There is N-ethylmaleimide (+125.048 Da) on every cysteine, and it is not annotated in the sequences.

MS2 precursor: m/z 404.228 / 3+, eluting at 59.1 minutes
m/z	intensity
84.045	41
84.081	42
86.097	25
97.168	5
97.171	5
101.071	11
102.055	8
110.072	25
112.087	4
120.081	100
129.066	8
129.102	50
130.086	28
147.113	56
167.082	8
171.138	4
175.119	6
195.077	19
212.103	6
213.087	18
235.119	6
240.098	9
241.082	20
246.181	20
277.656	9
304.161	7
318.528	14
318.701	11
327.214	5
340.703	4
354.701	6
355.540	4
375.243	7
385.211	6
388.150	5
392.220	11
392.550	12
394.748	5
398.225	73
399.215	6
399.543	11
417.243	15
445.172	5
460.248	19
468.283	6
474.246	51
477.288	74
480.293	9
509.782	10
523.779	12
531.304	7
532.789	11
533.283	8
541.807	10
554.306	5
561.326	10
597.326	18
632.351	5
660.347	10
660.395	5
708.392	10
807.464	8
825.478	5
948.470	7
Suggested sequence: QEFGIRPHVK, 99%
Modifications: none; Share of listed intensity explained: 71%; Cleavages seen: 7 of 9; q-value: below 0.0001; Precursor neutral mass: 1209.662 Da; Residues whose order the peaks leave open: F3-G4, P7-H8
Annotated peaks:
m/z 84.045: E-H2O immonium
m/z 84.081: K-NH3 immonium
m/z 86.097: L/I immonium
m/z 101.071: a1
m/z 102.055: E immonium
m/z 110.072: H immonium
m/z 112.087: R-NH3 immonium
m/z 120.081: F immonium
m/z 129.102: y1-H2O
m/z 130.086: y1-NH3
m/z 147.113: y1
m/z 235.119: int. PH
m/z 240.098: b2-H2O
m/z 241.082: b2-NH3
m/z 246.181: y2
m/z 318.528: y8+++
m/z 318.701: y5++
m/z 327.214: int. GIR
m/z 375.243: y6++
m/z 388.150: b3-NH3
m/z 398.225: prec-H2O+++
m/z 445.172: b4-NH3
m/z 474.246: b8-H2O++
m/z 477.288: y8++
m/z 480.293: y4
m/z 523.779: b9-H2O++
m/z 532.789: b9++
m/z 541.807: y9++
m/z 948.470: b8-NH3
Probably co-isolated: RLFNEHIER (3+, m/z 405.22): y1 175.119, y2 304.161, y3 417.243, b4 531.304, y4 554.306, b5 660.347

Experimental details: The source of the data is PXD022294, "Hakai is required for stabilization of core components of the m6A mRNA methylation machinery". Organism of origin: Drosophila melanogaster. Enzyme: trypsin. Note that the data were acquired on Q Exactive Plus with HCD fragmentation.